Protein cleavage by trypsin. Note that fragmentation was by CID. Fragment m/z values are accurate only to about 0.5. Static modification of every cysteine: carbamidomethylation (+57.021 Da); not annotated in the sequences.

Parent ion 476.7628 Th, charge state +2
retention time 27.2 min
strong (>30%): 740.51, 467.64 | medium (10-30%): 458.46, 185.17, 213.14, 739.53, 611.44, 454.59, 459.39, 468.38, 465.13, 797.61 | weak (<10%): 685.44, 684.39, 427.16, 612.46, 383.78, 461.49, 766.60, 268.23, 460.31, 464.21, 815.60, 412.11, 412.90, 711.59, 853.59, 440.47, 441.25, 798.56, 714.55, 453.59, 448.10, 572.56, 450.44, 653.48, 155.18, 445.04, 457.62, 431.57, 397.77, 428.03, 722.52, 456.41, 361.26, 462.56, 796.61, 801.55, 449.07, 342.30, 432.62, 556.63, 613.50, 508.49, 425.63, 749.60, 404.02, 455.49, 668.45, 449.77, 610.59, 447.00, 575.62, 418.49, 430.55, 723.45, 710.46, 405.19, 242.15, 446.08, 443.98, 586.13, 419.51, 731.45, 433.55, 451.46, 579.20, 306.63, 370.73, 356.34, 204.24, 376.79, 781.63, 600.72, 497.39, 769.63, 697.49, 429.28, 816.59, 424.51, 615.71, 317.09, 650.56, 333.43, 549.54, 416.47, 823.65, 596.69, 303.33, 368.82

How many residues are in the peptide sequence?
It contains 8 residues.

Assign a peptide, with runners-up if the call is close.
VIENNDLK[+8.0142] - very strong, 98%

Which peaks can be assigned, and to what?
155.18: y1
185.17: a2
213.14: b2
268.23: y2
342.30: b3
456.41: b4
467.64: prec-H2O 2+
611.44: y5
668.45: b6-NH3
685.44: b6
722.52: y6-H2O
740.51: y6
853.59: y7

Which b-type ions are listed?
b2, b3, b4 and b6.

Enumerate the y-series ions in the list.
y1, y2, y5, y6 and y7.